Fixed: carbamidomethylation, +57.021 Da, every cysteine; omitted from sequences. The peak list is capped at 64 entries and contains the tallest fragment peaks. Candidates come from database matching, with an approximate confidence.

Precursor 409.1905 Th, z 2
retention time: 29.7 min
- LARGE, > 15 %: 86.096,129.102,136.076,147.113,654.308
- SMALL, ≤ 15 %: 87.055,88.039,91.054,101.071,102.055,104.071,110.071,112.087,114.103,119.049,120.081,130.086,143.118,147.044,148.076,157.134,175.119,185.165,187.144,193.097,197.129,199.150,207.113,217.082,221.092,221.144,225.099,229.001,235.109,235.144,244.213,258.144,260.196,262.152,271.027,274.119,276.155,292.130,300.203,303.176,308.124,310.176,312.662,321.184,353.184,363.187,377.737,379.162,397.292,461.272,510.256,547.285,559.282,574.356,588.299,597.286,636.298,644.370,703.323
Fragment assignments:
ion	m/z
y1+	147.113
y2+	276.155
y3+	363.187
y4+	510.256
y5+	597.286
y6+	654.308
b2+	221.092
b3+	308.124
y1-H2O+	129.102
y1-NH3+	130.086
y2-H2O+	258.144
y6-H2O+	636.298
a2+	193.097
int. SF-CO	207.113
int. SE	217.082
int. SF	235.109
int. GSF-H2O	274.119
int. GSF	292.130
int. GSFS	379.162
imm. E	102.055
imm. F	120.081
imm. Y	136.076
First choice: YGSFSEK
Conf.: 99%
Monoisotopic mass: 816.3654 Da
Precursor mass error: +1.3 ppm
Explained intensity: 62%
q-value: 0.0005
Protein: non-specific serine/threonine protein kinase (EHI_095940, C4M3E9)
Location: 100-106
Taxon: Entamoeba histolytica
Order taken from the database: none

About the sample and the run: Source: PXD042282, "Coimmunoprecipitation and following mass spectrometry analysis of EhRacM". Sampled organism(s): Entamoeba histolytica HM-1:IMSS. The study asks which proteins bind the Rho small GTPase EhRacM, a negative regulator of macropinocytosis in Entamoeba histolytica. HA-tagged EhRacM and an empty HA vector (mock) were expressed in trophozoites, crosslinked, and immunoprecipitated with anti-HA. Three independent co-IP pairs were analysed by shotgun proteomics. Experimental condition: strain: HM-1:IMSS; material: trophozoites; genotype: HA-EhRacM overexpression; treatment: DSP crosslinking; medium: BIS medium; extract: anti-HA co-immunoprecipitation eluate. Cleavage enzyme: trypsin. Data acquired on Orbitrap Fusion Lumos.